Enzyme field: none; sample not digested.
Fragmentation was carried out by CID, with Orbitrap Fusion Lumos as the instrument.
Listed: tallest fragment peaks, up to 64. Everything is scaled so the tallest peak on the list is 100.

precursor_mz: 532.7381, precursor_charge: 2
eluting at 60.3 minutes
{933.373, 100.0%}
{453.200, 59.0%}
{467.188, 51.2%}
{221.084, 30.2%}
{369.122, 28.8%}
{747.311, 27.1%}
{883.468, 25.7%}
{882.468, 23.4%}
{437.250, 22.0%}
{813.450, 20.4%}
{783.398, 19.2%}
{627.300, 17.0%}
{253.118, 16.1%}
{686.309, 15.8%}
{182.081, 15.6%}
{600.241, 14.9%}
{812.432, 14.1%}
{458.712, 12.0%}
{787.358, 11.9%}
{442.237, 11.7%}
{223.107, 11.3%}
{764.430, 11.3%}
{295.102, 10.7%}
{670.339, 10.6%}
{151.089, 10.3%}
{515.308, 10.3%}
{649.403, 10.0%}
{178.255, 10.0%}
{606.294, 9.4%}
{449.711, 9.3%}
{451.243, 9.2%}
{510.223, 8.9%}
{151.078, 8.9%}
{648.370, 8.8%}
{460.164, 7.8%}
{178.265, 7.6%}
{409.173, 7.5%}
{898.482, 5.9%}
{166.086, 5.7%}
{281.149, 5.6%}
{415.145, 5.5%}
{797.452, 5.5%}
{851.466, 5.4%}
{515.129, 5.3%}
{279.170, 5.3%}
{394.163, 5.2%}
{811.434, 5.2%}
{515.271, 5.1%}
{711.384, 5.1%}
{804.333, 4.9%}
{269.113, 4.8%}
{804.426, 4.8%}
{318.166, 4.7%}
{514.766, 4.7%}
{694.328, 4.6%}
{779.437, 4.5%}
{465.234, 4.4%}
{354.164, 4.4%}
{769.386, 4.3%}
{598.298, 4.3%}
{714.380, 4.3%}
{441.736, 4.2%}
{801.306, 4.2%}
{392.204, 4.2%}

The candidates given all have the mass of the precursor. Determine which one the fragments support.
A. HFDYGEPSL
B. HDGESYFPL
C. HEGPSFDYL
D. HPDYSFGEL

The answer is D, HPDYSFGEL. b and y ions matched in the spectrum: 2 for A, 2 for B, 2 for C and 7 for D.

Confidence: 0.99
Fragment annotation: 318.166 y3; 465.234 y4; 467.188 b8^2+; 600.241 b5; 747.311 b6; 804.333 b7; 933.373 b8